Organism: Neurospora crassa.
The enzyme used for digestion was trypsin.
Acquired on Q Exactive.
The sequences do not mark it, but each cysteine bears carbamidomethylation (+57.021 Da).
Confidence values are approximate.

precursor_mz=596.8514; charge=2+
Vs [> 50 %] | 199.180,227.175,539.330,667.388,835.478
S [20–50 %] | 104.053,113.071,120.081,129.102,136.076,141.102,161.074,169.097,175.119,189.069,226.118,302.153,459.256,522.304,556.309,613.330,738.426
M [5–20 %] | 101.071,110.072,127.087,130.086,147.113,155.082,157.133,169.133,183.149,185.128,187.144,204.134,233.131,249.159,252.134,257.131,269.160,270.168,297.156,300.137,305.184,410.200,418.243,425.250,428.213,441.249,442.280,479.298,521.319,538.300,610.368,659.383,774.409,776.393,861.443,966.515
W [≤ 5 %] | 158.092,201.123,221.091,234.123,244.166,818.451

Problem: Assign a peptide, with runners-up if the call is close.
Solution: ILMPAGAPPGIR
Conf.: 90%
Other candidates: none found

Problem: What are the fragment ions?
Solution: 835.478 is y9, 199.180 is a2, 227.175 is b2, 539.330 is y5, 667.388 is y7, 738.426 is y8, 141.102 is int(PA-28), 169.097 is int(PA), 226.118 is int(PAG), 104.053 is imm(M), 522.304 is y5-17, 175.119 is y1, 297.156 is int(PAGA), 418.243 is y9^2+, 966.515 is y10, 155.082 is int(PG), 442.280 is y4, 127.087 is int(PG-28), 610.368 is y6, 252.134 is int(PPG), 425.250 is y4-17, 300.137 is int(MPA), 158.092 is y1-17, 818.451 is y9-17